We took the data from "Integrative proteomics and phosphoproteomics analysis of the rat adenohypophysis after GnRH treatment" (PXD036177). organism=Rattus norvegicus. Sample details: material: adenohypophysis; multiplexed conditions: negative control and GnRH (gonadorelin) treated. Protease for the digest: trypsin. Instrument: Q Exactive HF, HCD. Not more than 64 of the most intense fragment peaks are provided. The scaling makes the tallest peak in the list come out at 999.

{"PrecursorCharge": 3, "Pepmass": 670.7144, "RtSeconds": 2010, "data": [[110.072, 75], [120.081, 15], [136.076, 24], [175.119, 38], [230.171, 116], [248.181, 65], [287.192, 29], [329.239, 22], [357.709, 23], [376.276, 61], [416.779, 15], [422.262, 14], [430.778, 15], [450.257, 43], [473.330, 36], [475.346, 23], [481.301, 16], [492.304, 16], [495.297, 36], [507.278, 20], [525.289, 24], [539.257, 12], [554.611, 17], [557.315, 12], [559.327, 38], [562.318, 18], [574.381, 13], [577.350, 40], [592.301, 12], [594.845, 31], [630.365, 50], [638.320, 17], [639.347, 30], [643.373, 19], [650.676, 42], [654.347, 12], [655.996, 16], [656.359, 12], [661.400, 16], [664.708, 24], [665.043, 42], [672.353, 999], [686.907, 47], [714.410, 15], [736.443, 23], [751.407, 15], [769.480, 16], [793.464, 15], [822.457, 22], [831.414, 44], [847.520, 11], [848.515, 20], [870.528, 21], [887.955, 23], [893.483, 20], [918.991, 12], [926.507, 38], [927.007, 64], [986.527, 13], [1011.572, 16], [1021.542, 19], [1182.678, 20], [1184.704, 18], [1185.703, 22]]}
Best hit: [TMT6plex]-K[TMT6plex]C[Carbamidomethyl]LEQAALVNYSR
ID confidence: 0.99
Formula: C82[13C]8H150N22[15N]2O25S
Mass error: +4.0 ppm
Share of listed intensity explained: 23%
Bond coverage: 9 of 12
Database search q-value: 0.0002
Protein's organism: Rattus norvegicus
Observed mass: 2009.121 Da
Residues the ladder does not order: K1-L3, Y11-S12
Interpreted peaks:
136.076 → imm Y
175.119 → y1
230.171 → intact tag
422.262 → b3-NH3²⁺
430.778 → b3²⁺
495.297 → b4²⁺
539.257 → y4
559.327 → b5²⁺
594.845 → b6²⁺
630.365 → b7²⁺
638.320 → y5
664.708 → precursor-H2O³⁺
665.043 → precursor-NH3³⁺
686.907 → b8²⁺
736.443 → b9²⁺
751.407 → y6
793.464 → b10²⁺
822.457 → y7
893.483 → y8
1021.542 → y9